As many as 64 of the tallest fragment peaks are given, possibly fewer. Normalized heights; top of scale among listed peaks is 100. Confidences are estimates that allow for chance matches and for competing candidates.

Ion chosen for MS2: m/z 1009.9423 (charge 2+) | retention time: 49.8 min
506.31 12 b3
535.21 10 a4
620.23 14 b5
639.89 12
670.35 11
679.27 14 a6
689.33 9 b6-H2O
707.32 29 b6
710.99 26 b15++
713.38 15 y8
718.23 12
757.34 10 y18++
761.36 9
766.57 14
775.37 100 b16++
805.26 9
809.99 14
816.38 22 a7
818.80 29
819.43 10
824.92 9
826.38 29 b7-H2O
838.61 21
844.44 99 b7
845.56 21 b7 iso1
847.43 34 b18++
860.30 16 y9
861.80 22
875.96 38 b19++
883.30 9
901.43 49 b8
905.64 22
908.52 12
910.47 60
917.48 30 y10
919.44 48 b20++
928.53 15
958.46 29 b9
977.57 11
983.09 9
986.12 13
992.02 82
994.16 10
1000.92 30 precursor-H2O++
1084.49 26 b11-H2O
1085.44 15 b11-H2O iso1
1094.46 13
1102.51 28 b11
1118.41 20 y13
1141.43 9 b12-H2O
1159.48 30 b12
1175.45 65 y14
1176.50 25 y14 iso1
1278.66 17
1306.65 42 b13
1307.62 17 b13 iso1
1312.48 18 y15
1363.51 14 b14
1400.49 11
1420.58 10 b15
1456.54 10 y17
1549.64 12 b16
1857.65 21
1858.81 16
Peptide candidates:
1) (tmtpro)-GGSGGSHGGGSGFGGESGGSY, probability 0.99
Formula: C76[13C]7H120N24[15N]2O33; Error: +0.7 ppm; Share of listed intensity explained: 68%; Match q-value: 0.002; From protein: Keratin, type I cytoskeletal 9 (KRT9, P35527); Protein positions: 580-600; Organism: Homo sapiens; Order not shown by the fragments: G1-S3, G10-S11, S17-G18

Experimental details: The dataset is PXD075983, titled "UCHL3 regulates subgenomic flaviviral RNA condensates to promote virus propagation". Sample species: Homo sapiens. Recorded for this sample: strain: HEK293; material: streptavidin pulldown of cell lysate; extract: biotinylated proteins (BASU proximity labelling, streptavidin enrichment); mixed conditions: ZIKV sfRNA-BoxB or control RNA motif, Zika virus or mock infection. Digest: trypsin. MS2 spectra: CID, acquired on Q Exactive HF. Fragment tolerance: 0.5 m/z.